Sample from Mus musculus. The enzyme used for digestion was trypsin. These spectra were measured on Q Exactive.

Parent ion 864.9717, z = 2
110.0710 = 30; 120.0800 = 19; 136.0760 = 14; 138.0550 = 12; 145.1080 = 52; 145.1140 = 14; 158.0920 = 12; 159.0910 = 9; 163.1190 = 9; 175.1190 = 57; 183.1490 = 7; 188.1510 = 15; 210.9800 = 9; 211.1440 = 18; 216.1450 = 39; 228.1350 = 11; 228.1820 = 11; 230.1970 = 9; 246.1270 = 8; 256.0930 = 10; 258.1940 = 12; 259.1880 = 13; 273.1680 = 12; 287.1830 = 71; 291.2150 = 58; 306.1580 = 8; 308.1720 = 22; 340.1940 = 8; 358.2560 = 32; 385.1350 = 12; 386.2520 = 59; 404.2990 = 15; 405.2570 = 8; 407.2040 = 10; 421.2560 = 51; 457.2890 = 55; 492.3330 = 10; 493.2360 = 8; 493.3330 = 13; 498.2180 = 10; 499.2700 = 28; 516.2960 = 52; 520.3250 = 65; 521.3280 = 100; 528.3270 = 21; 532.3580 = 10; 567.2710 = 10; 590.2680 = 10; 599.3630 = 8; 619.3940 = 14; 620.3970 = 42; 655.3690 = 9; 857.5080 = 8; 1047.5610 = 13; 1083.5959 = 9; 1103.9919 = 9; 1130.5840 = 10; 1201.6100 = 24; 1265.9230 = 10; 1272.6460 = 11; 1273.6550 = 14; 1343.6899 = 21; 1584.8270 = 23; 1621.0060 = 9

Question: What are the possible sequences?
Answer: (itraq4)-AAVAAANC(cam)INIPLMR
Estimated confidence: near certain

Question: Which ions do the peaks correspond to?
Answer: {"175.1190": "y1", "306.1580": "y2", "516.2960": "y4", "1130.5840": "y9", "1201.6100": "y10", "1272.6460": "y11", "1343.6899": "y12", "216.1450": "b1", "287.1830": "b2", "386.2520": "b3", "457.2890": "b4", "528.3270": "b5", "599.3630": "b6", "158.0920": "y1-17", "499.2700": "y4-17", "188.1510": "a1", "259.1880": "a2", "358.2560": "a3", "145.1080": "intact tag", "1273.6550": "y11 M+1"}